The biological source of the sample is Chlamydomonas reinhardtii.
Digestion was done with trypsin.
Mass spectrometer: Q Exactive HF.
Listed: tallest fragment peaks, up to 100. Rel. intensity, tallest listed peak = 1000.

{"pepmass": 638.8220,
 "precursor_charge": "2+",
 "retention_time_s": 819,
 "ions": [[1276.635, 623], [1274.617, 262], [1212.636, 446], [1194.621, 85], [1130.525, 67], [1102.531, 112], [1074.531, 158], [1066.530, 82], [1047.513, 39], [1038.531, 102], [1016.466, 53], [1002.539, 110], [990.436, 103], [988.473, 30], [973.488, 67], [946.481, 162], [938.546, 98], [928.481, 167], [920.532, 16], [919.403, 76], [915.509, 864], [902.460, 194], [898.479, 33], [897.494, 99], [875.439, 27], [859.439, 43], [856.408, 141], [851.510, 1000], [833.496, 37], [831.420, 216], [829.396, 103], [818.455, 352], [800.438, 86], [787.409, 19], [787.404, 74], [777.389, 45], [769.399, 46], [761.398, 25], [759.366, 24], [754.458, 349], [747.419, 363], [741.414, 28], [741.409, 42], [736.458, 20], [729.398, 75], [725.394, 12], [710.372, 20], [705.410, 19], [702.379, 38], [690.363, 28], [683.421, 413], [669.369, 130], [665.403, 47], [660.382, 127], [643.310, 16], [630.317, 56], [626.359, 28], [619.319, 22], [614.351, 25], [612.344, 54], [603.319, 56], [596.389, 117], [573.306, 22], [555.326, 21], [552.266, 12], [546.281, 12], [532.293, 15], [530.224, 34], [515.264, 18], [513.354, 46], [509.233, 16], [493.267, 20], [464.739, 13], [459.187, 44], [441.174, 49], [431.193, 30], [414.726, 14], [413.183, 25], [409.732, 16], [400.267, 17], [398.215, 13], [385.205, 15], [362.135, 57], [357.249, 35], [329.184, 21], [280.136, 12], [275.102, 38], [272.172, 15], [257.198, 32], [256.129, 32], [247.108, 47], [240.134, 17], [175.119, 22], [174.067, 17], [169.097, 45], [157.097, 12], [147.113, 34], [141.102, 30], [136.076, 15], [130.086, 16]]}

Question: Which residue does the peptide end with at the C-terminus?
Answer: It is lysine (K).

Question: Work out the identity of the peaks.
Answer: y(1) (147.113), y(3) (357.249), y(4) (513.354), y(5) (660.382), y(6) (747.419), y(7) (818.455), y(7)++ (409.732), y(8) (915.509), y(9) (1002.539), b(2) (275.102), b(3) (362.135), b(4) (459.187), b(5) (530.224), b(10) (1130.525), y(1)-NH3 (130.086), y(5)-CH4SO (596.389), y(6)-CH4SO (683.421), y(7)-CH4SO (754.458), y(7)-H2O (800.438), y(8)-CH4SO (851.510), y(8)-H2O (897.494), y(8)-NH3 (898.479), y(9)-CH4SO (938.546), b(4)-H2O (441.174), b(10)-CH4SO (1066.530), a(2) (247.108), a(4) (431.193), a(10) (1102.531), p (1276.635), internal-SPA (256.129), imm. Y (136.076)

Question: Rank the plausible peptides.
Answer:
- [Gln->pyro-Glu]-QYSPASM[Oxidation]RPIK: 99%

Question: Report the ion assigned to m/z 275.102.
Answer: Ion: b(2). m/z: 275.102. Corresponds to the first 2 residues (QY), charge 1+.

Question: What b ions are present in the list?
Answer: b2, b3, b4, b5 and b10.

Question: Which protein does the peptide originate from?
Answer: Uncharacterized protein (CHLRE_07g338050v5, A8JCE9), residues 356 to 366.

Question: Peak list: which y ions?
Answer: y1, y3, y4, y5, y6, y7, y8 and y9.